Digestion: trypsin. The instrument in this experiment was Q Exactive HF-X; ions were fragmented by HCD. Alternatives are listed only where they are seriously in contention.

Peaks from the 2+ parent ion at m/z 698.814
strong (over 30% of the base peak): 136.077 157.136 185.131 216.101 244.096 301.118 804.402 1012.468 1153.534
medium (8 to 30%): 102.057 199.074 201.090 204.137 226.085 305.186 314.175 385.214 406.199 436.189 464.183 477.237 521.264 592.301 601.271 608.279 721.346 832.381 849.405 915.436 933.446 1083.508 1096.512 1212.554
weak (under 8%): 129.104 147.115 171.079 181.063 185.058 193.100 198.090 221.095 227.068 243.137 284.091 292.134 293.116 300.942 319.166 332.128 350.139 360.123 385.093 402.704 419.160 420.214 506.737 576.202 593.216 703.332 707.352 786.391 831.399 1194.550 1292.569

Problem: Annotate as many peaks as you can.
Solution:
imm E: 102.06
y1-H2O: 129.10
imm Y: 136.08
y1: 147.12
int. GY-CO: 193.10
y2: 204.14
a2: 216.10
int. GY: 221.10
b2-H2O: 226.09
b2-NH3: 227.07
b2: 244.10
b3-NH3: 284.09
int. YE: 293.12
b3: 301.12
y3: 319.17
int. EGY-H2O: 332.13
int. EGY: 350.14
y8++: 402.70
y4: 406.20
a4: 436.19
b4: 464.18
y5: 477.24
b5-NH3: 576.20
int. PVMASD: 601.27
y6: 608.28
y7: 707.35
y8-H2O: 786.39
y8: 804.40
y9-H2O: 915.44
y9: 933.45
y10: 1096.51
y11: 1153.53

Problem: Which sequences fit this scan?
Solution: NEGYEPVMASDGK (prob. 0.99)
Likely co-fragmented peptide: ALEAYQEATDGTK [z=2] - b2 185.13, y3 305.19, b3 314.18, b4 385.21, y4 420.21, y5 521.26, y6 592.30, y7 721.35, y8 849.41, y9 1012.47, y10 1083.51, y11 1212.55